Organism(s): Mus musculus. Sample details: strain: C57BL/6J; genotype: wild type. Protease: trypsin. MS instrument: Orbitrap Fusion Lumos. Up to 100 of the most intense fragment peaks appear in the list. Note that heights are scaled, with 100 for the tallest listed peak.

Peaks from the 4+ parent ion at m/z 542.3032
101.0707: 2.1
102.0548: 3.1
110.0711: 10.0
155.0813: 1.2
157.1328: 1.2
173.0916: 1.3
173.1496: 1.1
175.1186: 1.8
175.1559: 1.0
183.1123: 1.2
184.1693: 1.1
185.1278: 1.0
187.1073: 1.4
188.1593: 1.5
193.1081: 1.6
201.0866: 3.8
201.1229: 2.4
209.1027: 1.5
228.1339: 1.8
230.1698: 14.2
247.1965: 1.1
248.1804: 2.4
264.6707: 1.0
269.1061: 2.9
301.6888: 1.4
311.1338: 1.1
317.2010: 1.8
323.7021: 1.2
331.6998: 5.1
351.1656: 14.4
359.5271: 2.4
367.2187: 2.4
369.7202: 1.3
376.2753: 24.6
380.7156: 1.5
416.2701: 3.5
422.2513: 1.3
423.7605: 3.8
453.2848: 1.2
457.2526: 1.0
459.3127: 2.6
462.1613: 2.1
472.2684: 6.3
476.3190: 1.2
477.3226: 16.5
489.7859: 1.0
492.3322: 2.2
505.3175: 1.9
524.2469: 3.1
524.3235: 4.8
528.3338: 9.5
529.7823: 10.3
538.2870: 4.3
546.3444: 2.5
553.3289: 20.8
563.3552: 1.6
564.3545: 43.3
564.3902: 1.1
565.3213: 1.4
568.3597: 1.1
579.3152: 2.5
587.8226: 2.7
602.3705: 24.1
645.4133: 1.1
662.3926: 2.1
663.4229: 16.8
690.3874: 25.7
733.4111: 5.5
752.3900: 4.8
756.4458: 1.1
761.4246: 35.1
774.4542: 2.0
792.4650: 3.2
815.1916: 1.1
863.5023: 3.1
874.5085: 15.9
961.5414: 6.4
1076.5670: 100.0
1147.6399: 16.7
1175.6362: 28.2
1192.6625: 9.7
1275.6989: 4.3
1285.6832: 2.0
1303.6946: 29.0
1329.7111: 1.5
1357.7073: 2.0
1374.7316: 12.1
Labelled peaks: 376.2753 (y1 +K[+229.1629]), 477.3226 (y2 +T), 564.3545 (y3 +S), 663.4229 (y4 +V), 792.4650 (y5 +E), 863.5023 (y6 +A), 317.2010 (b1 +[+229.1629]-S), 416.2701 (b2 +V), 553.3289 (b3 +H), 690.3874 (b4 +H), 761.4246 (b5 +A), 874.5085 (b6 +L), 961.5414 (b7 +S), 1076.5670 (b8 +D), 359.5271 (b8+++), 1175.6362 (b9 +V), 1303.6946 (b10 +Q), 1374.7316 (b11 +A), 752.3900 (b12++ +E), 459.3127 (y2-H2O), 546.3444 (y3-H2O), 645.4133 (y4-H2O), 323.7021 (y4-NH3++), 774.4542 (y5-H2O), 472.2684 (b7-H2O++), 529.7823 (b8-H2O++), 579.3152 (b9-H2O++), 1285.6832 (b10-H2O), 1357.7073 (b11-NH3), 662.3926 (a4), 1147.6399 (a9), 1275.6989 (a10), 157.1328 (int(AL-CO)), 173.0916 (int(AE-CO)), 183.1123 (int(LS-H2O)), 185.1278 (int(AL)), 187.1073 (int(VS)), 201.0866 (int(AE)), 201.1229 (int(LS)), 209.1027 (int(HA)), 228.1339 (int(VQ)), 101.0707 (imm. Q), 102.0548 (imm. E), 110.0711 (imm. H), 230.1698 (cleaved tag)
Match: [+229.1629]-SVHHALSDVQAEVSTK[+229.1629] - 0.99
Mods: a TMT 6/10/11-plex tag on the N-terminus and a TMT 6/10/11-plex tag on K16 | Calculated mass: 2165.1846 Da | Share of listed intensity explained: 79% | Backbone bonds with an ion: 15 of 15 | Source protein: Multimerin-2 (Mmrn2, A6H6E2) | Location: 321-336 | Protein's organism: Mus musculus | Order not shown by the fragments: none